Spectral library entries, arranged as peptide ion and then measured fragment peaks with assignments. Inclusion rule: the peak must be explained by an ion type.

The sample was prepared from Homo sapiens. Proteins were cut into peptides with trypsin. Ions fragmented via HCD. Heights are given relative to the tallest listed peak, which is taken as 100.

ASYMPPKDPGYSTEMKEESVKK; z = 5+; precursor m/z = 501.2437
129.102 58 y1-H2O
130.086 12 y1-NH3
131.082 18 a2
136.076 100 imm. Y
147.113 19 y1
159.076 15 b2
223.108 44 int. SY-CO
226.155 9 int. PK
251.102 21 int. SY
267.116 33 int. YM-CO
275.208 11 y2
295.111 7 int. YM
304.129 25 b3-H2O
322.140 16 b3
323.207 10 int. PPK
341.182 11 int. PKD
438.235 30 int. PPKD
461.307 8 y4
489.767 20 y8^2
538.267 8 y14^3
545.284 15 y9-H2O^2
554.289 9 y9^2
590.351 8 y5
592.309 21 int. PPKDPG
604.814 20 y10^2
639.327 5 y11-H2O^2
648.329 35 y11^2
651.660 24 y17^3
658.320 6 int. PKDPGY
684.010 92 y18^3
701.385 5 y6-H2O
719.392 19 y6
729.856 7 y12^2
758.374 6 y13^2
806.896 28 y14^2
847.492 13 y7
864.409 8 y15^2
890.402 6 b8
976.988 13 y17^2
978.532 8 y8
1044.478 7 b10
Chance of being right: 99%

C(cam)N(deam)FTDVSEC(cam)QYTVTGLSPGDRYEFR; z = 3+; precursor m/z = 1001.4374
120.081 17 imm. F
175.119 20 y1
248.070 7 a2
249.123 6 int. FT
258.055 15 b2-H2O
259.039 15 b2-NH3
276.065 100 b2
289.097 6 int. C(cam)Q
322.188 30 y2
346.141 10 int. N(deam)FT-H2O
364.150 9 int. N(deam)FT
405.124 7 b3-H2O
406.107 8 b3-NH3
423.134 22 b3
451.232 6 y3
506.171 8 b4-H2O
507.156 6 b4-NH3
520.252 10 y8^2
524.181 6 b4
614.294 7 y4
621.199 6 b5-H2O
622.183 9 b5-NH3
639.209 9 b5
648.819 8 y11^2
699.348 6 y12^2
699.848 10 y12^2 isotope
748.877 11 y13^2
770.396 22 y5
799.406 8 y14^2
880.934 13 y15^2
944.967 8 y16^2
1022.470 11 y8-NH3
1024.978 27 y17^2
1089.497 18 y18^2
1109.502 8 y9-NH3
1124.513 7 y19-NH3^2
1133.017 78 y19^2
1182.553 30 y20^2
1231.560 6 y21-NH3^2
1240.064 41 y21^2
1279.612 9 y11-NH3
1290.588 39 y22^2
1291.089 73 y22^2 isotope
1364.119 10 y23^2
1364.625 25 y23^2 isotope
1380.657 12 y12-NH3
1479.720 6 y13-NH3
1580.782 7 y14-NH3
Chance of being right: 99%

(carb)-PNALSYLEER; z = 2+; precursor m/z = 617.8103
113.072 20 a1
141.066 24 b1
175.119 6 y1
255.109 65 b2
298.150 4 a3
304.162 7 y2
326.146 54 b3
433.203 3 y3
439.232 4 b4
546.289 6 y4
709.353 27 y5
796.385 100 y6
909.469 65 y7
980.503 14 y8
1094.544 7 y9
Chance of being right: 99%

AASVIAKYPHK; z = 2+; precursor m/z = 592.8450
110.072 8 imm. H
115.087 9 a2
129.103 11 y1-H2O
130.087 6 y1-NH3
143.082 25 b2
147.113 11 y1
159.113 8 int. SV-CO
187.108 8 int. SV
207.125 5 int. PH-CO
212.104 43 b3-H2O
230.114 30 b3
235.120 25 int. PH
266.160 7 y2-H2O
284.173 34 y2
300.194 5 int. SVI
301.186 11 a4
311.173 72 b4-H2O
329.183 37 b4
363.213 20 y3-H2O
371.230 5 int. ASVI
372.216 6 y6^2
381.226 100 y3
424.254 9 b5-H2O
428.757 20 y7^2
442.265 8 b5
478.292 24 y8^2
512.796 7 y9-H2O^2
513.304 7 b6
521.810 43 y9^2
544.288 26 y4
557.327 7 y10^2
583.838 29 prec-H2O^2
672.384 31 y5
743.423 92 y6
804.470 18 b8
856.506 60 y7
1042.602 8 y9
Chance of being right: 99%